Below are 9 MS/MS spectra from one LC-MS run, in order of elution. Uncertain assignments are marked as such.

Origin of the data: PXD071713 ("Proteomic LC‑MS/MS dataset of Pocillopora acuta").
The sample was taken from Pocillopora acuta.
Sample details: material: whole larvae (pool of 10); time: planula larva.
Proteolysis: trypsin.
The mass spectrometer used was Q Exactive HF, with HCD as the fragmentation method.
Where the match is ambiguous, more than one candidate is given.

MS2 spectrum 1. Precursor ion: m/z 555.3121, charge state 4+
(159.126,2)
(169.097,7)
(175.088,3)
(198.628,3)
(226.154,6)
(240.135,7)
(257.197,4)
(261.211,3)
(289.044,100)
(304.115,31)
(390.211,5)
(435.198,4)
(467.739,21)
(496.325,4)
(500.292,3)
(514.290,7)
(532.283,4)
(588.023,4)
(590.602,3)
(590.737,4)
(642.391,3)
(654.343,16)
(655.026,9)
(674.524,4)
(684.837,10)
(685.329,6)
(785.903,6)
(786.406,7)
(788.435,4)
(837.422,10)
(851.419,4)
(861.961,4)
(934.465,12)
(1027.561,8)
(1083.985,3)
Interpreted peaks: 837.422: y7; 934.465: y8; 467.739: y8^2+; 684.837: y12^2+; 654.343: y18^3+; 257.197: b2; 496.325: b5; 642.391: b12^2+; 1027.561: b19-17^2+; 240.135: internal-PAA; 435.198: internal-PAEH
Possible sequences:
1) KKPAAPKKPAEHPPYADMIK with an M+1 precursor | 90%
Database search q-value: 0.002; Measured neutral mass: 2217.219 Da (M+1 peak); Order taken from the database: P3-A5, P6-K8, P9-H12, P14-K20

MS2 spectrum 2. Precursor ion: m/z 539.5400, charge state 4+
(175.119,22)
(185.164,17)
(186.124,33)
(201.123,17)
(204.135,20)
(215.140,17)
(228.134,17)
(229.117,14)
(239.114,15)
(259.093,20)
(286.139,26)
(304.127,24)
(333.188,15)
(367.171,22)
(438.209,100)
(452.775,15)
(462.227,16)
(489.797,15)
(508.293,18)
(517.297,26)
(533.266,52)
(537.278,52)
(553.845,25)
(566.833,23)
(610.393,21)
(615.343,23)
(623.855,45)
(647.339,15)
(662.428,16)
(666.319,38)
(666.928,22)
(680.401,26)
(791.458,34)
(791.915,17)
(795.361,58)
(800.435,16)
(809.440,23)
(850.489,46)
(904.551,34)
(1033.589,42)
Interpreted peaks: 204.135: y2; 662.428: y6; 791.458: y7; 904.551: y8; 452.775: y8^2+; 1033.589: y9; 517.297: y9^2+; 566.833: y10^2+; 623.855: y11^2+; 680.401: y12^2+; 809.440: y14^2+; 239.114: b2; 367.171: b3; 438.209: b4; 537.278: b5; 666.319: b6; 795.361: b7; 186.124: y2-18; 508.293: y9-18^2+; 615.343: y11-17^2+; 800.435: y14-18^2+; 201.123: internal-VE-28; 228.134: internal-LN; 229.117: internal-VE; 259.093: internal-EE
Possible sequences:
1) HTQAVEELNVELETTKKGK with an M+1 precursor | 99%
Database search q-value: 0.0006; Measured neutral mass: 2154.131 Da (M+1 peak); Order taken from the database: H1-T2, T14-K17, G18-K19

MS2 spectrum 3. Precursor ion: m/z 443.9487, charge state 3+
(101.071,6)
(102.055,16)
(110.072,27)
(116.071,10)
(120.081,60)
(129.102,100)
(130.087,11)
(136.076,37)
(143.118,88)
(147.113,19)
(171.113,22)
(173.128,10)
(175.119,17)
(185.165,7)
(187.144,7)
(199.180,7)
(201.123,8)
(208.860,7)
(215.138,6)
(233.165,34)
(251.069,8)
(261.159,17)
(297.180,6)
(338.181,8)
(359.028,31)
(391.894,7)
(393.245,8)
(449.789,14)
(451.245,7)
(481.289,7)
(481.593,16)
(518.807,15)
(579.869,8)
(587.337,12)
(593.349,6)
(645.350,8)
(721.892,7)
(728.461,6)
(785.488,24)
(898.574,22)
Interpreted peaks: 147.113: y1; 728.461: y6; 785.488: y7; 393.245: y7^2+; 898.574: y8; 449.789: y8^2+; 579.869: y10^2+; 171.113: b2; 129.102: y1-18; 130.087: y1-17; 143.118: a2; 120.081: imm. F
Possible sequences:
1) AVFIIGPDKKLK with an M+1 precursor | 90%
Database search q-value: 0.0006; Measured neutral mass: 1328.824 Da (M+1 peak); Order taken from the database: A1-V2, F3-I4, P7-L11

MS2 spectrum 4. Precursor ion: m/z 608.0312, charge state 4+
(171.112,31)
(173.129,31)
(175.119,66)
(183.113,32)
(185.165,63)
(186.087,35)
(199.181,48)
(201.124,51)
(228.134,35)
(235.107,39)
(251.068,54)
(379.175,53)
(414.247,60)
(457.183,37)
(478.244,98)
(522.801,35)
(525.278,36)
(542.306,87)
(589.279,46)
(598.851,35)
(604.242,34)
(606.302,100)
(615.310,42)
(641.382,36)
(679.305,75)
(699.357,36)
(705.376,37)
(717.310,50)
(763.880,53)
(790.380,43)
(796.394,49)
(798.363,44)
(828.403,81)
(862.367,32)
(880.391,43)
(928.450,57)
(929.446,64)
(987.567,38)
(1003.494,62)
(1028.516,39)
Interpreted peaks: 175.119: y1; 379.175: y3; 478.244: y4; 606.302: y5; 705.376: y6; 457.183: b4; 604.242: b5; 880.391: b7; 862.367: b15^2+; 414.247: y4-64; 542.306: y5-64; 589.279: y5-17; 235.107: a2
Possible sequences:
1) DFGHFLYNKDGENGEVQVM(ox)GR with an M+1 precursor | 90%
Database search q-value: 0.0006; Measured neutral mass: 2428.096 Da (M+1 peak); Order taken from the database: D1-H4, L6-Y7, N8-E15, M19-G20

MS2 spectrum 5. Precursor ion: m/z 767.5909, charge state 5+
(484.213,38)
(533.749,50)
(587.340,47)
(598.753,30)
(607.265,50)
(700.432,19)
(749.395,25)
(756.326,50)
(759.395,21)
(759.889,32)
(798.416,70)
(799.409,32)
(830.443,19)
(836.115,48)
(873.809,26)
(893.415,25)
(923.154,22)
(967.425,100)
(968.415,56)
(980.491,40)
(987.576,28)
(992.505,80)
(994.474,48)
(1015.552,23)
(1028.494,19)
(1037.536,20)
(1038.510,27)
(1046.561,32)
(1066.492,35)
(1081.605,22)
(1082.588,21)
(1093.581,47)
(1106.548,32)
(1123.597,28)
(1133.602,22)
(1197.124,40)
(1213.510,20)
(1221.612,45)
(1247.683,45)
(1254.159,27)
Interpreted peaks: 587.340: y5; 700.432: y6; 987.576: y9; 1247.683: y11; 1015.552: y19^2+; 1123.597: y21^2+; 749.395: y21^3+; 1197.124: y22^2+; 798.416: y22^3+; 836.115: y23^3+; 873.809: y24^3+; 756.326: b7; 967.425: b9; 484.213: b9^2+; 1066.492: b10; 533.749: b10^2+; 1213.510: b11; 607.265: b11^2+; 1133.602: y10-17; 598.753: b11-17^2+; 893.415: b16-17^2+
Possible sequences:
1) NGDRPESPNVM(ox)IIFTDGGTHKSSKPYSTVLPTLEK with an M+2 precursor | 90%
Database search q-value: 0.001; Measured neutral mass: 3832.918 Da (M+2 peak); Order taken from the database: N1-S7, P8-N9, T15-D16, G17-K24, P25-Y26, S27-V29, P31-K35

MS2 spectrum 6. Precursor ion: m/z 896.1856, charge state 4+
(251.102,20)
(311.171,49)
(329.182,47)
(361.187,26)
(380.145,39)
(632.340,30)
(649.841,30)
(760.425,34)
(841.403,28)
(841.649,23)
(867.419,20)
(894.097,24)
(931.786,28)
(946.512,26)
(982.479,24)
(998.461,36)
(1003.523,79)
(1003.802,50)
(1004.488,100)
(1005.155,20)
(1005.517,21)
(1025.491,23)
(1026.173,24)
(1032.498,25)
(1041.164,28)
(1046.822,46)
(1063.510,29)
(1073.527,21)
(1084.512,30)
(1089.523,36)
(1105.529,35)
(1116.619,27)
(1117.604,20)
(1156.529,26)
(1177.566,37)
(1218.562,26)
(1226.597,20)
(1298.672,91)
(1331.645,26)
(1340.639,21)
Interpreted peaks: 632.340: y5; 760.425: y6; 946.512: y7; 1003.523: y8; 1116.619: y9; 1105.529: y19^2+; 1340.639: y23^2+; 894.097: y23^3+; 931.786: y24^3+; 1003.802: y26^3+; 1046.822: y27^3+; 1084.512: y28^3+; 867.419: y30^4+; 329.182: b3; 1298.672: y11-18; 649.841: y11-18^2+; 1073.527: y19-64^2+; 1331.645: y23-18^2+; 311.171: b3-18
Possible sequences:
1) ISQLESELNDLQSKDM(ox)VDSDEALGWKNEITR with an M+2 precursor | 85%
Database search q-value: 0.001; Measured neutral mass: 3580.713 Da (M+2 peak); Order taken from the database: S2-Q3, S6-E7, N9-Q12, S13-A22, N27-R31

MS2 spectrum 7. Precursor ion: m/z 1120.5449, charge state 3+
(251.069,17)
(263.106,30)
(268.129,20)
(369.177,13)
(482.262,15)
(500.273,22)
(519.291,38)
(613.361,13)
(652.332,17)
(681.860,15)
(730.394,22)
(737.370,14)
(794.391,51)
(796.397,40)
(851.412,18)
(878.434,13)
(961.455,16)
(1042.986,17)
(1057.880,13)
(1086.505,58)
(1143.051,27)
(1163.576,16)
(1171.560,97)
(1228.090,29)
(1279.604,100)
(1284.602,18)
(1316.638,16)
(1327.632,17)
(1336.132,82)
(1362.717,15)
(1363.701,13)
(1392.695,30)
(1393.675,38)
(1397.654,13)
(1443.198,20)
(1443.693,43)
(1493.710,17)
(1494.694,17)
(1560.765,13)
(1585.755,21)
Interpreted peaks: 519.291: y5; 878.434: y8; 1362.717: y13; 681.860: y13^2+; 796.397: y15^2+; 961.455: y18^2+; 1042.986: y19^2+; 1086.505: y20^2+; 1143.051: y21^2+; 1171.560: y22^2+; 1228.090: y23^2+; 1279.604: y24^2+; 1336.132: y25^2+; 1392.695: y26^2+; 1443.198: y27^2+; 1493.710: y28^2+; 1585.755: y30^2+; 1327.632: y25-17^2+; 268.129: b3-18; 500.273: internal-PSTTL; 613.361: internal-PSTTLI; 1443.693: y27^2+ 13C
Possible sequences:
1) STPSTTLICLGLSYNTDNDSLRGAFPDSVSAR with an M+1 precursor | 90%
Measured neutral mass: 3358.613 Da (M+1 peak)

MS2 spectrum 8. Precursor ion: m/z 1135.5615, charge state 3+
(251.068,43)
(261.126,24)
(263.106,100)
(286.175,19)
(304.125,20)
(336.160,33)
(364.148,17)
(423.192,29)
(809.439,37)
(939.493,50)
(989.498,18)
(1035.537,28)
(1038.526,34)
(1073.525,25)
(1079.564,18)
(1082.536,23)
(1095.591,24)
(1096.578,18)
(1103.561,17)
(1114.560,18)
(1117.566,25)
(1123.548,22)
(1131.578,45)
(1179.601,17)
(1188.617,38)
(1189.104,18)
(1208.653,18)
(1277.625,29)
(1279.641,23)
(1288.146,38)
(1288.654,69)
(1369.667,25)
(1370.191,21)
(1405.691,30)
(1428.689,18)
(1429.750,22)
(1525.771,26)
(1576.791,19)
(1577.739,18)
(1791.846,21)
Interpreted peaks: 336.160: y3; 423.192: y4; 286.175: b3; 809.439: b8; 1035.537: b10; 1277.625: b13; 1405.691: b14; 1791.846: b18; 1038.526: b21^2+; 1131.578: b23^2+; 1288.146: b26^2+; 1369.667: b27^2+; 1123.548: y10-18; 1073.525: b22-17^2+; 1179.601: b24-17^2+; 1279.641: b26-17^2+; 1525.771: b30-17^2+; 364.148: internal-AEY; 1288.654: b26^2+ 13C
Possible sequences:
1) TAIVIAHCPEGGQQGNTNKGVSVIAEYLESLGM[+15.9949] with an M+2 precursor | 80%
2) TAIVIAHCPEGGQQGN[+0.9840]TNKGVSVIAEYLESLGM[+15.9949] with an M+1 precursor | 10%
Either deamidation, or the instrument picked a heavier isotope.
Measured neutral mass: 3403.663 Da (M+2 peak)

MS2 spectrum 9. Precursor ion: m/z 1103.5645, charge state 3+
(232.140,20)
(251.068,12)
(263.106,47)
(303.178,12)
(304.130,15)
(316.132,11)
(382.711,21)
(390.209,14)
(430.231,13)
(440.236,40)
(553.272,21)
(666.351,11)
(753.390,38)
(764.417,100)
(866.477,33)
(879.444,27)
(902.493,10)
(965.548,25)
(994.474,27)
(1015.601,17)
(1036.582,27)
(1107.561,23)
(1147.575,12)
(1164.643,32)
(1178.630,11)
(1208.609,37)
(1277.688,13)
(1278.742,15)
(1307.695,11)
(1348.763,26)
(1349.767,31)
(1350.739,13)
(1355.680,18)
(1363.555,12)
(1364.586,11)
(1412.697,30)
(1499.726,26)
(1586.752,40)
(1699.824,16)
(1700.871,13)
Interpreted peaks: 232.140: y2; 303.178: y3; 440.236: y4; 764.417: y7; 382.711: y7^2+; 879.444: y8; 994.474: y9; 1107.561: y10; 1208.609: y11; 1355.680: y12; 1412.697: y13; 1499.726: y14; 1586.752: y15; 1699.824: y16; 430.231: b4; 902.493: b8; 1015.601: b9; 1178.630: b10; 1307.695: b11
Possible sequences:
1) SVKDLVM(ox)LLYETSLLSSGFTLDDPQVHAGR with an M+1 precursor | 99%
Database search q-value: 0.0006; Measured neutral mass: 3307.672 Da (M+1 peak); Order taken from the database: S1-D4, L5-L8, T12-L14, P24-V26, G29-R30